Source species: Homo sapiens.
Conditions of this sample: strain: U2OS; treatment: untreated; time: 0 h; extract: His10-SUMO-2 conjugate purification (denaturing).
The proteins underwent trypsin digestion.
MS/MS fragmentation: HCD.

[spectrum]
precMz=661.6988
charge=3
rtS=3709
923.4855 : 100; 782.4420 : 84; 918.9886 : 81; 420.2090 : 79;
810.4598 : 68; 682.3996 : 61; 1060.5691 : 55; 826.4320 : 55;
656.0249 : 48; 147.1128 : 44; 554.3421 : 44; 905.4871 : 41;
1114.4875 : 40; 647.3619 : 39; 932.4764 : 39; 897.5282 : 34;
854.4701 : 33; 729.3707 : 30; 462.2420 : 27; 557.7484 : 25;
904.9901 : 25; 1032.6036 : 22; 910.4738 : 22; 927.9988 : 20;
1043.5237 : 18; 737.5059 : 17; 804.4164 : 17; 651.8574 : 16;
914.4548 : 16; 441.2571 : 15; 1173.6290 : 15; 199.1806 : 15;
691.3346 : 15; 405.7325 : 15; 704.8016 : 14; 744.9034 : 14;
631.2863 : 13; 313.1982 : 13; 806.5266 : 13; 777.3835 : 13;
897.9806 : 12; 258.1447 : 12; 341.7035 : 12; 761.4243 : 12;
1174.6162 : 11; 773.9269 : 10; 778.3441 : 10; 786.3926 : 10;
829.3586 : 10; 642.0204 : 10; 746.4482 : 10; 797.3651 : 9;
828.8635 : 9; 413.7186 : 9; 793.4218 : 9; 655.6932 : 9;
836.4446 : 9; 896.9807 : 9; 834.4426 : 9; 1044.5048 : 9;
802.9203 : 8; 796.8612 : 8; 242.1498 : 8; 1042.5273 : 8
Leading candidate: [Carbamyl]-LRQLQQLQQLRDSGEK (confidence 0.99)
Modifications: carbamylation on the N-terminus | Calculated mass: 1982.0657 Da | Error: +4.5 ppm | Measured neutral mass: 1982.075 Da | Order not fixed by the main ion series: L1-R2, L7-Q8, R11-D12, S13-G14
Fragment ions: 147.1128 (y1+), 420.2090 (y4+), 691.3346 (y6+), 804.4164 (y7+), 932.4764 (y8+), 1173.6290 (y10+), 313.1982 (b2+), 441.2571 (b3+), 554.3421 (b4+), 682.3996 (b5+), 341.7035 (b5++), 810.4598 (b6+), 405.7325 (b6++), 782.4420 (b12++), 854.4701 (b14++), 918.9886 (b15++), 258.1447 (y2-H2O+), 1042.5273 (y9-H2O+), 904.9901 (y15-H2O++), 905.4871 (y15-NH3++), 773.9269 (b12-NH3++), 910.4738 (b15-NH3++), 655.6932 (prec-H2O+++), 656.0249 (prec-NH3+++), 242.1498 (internal-QL)